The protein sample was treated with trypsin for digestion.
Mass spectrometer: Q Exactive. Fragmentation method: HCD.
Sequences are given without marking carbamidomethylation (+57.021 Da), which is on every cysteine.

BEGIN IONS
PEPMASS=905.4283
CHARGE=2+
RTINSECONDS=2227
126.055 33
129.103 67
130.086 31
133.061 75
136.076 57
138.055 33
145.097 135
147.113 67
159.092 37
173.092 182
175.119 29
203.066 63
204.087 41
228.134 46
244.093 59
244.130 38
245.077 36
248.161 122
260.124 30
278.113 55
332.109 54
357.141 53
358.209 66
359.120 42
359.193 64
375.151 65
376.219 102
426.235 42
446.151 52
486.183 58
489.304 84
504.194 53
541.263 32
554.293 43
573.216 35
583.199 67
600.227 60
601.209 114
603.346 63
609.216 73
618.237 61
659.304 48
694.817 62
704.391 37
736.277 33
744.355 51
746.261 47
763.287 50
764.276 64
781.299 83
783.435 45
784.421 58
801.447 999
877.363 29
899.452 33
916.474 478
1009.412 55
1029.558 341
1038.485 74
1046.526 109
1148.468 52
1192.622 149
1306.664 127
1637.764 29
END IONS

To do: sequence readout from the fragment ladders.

The precursor appears at m/z 905.4283 with charge 2+; its neutral mass is 1808.842 Da.

Reading the y ions from the C-terminus, with water plus a proton (19.018) as the start:
y1 147.113: +128.095 = K
y2 248.161: +101.048 = T
y3 376.219: +128.058 = Q
y4 489.304: +113.085 = L/I
y5 603.346: +114.042 = N
y6 704.391: +101.045 = T
y7 801.447: +97.056 = P
y8 916.474: +115.027 = D
y9 1029.558: +113.084 = L/I
y10 1192.622: +163.064 = Y
y11 1306.664: +114.042 = N
y ion 1637.764: +331.100 = a gap that this step does not resolve
MH+ minus the last y ion: 172.09 = a gap that may be A + T (this step gives no order)

For the b series, read from the N-terminus and start from a proton (1.007):
b2 173.092: +172.085 = a gap that may be A + T (this step gives no order)
b3 260.124: +87.032 = S
b4 375.151: +115.027 = D
b5 504.194: +129.043 = E
b6 618.237: +114.043 = N
b7 781.299: +163.062 = Y
b9 1009.412: +228.113 = a gap that may be D + L/I, or E + V, or M + P (this step gives no order)

Partial sequence: <172.085>SDENYLDPTNLQTK. I and L are not distinguished.

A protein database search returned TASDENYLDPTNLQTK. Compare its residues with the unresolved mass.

Gap 172.085 -> TA (172.085)
The peptide's calculated mass is 1808.843 Da.

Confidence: 99%
Annotation: y1-H2O = 129.10; y1-NH3 = 130.09; imm. Y = 136.08; a2 = 145.10; y1 = 147.11; b2 = 173.09; internal-SD = 203.07; internal-NL = 228.13; internal-EN = 244.09; internal-DE = 245.08; y2 = 248.16; b3 = 260.12; internal-NY = 278.11; internal-SDE = 332.11; b4-H2O = 357.14; y3-H2O = 358.21; internal-DEN = 359.12; y3-NH3 = 359.19; b4 = 375.15; y3 = 376.22; internal-PTNL = 426.24; internal-SDEN = 446.15; b5-H2O = 486.18; y4 = 489.30; b5 = 504.19; internal-PTNLQ = 554.29; b6-H2O = 600.23; b6-NH3 = 601.21; y5 = 603.35; b6 = 618.24; y6 = 704.39; b7-H2O = 763.29; b7-NH3 = 764.28; b7 = 781.30; y7-H2O = 783.44; y7-NH3 = 784.42; y7 = 801.45; b8-NH3 = 877.36; y8-NH3 = 899.45; y8 = 916.47; b9 = 1009.41; y9 = 1029.56; y10 = 1192.62; y11 = 1306.66; y14 = 1637.76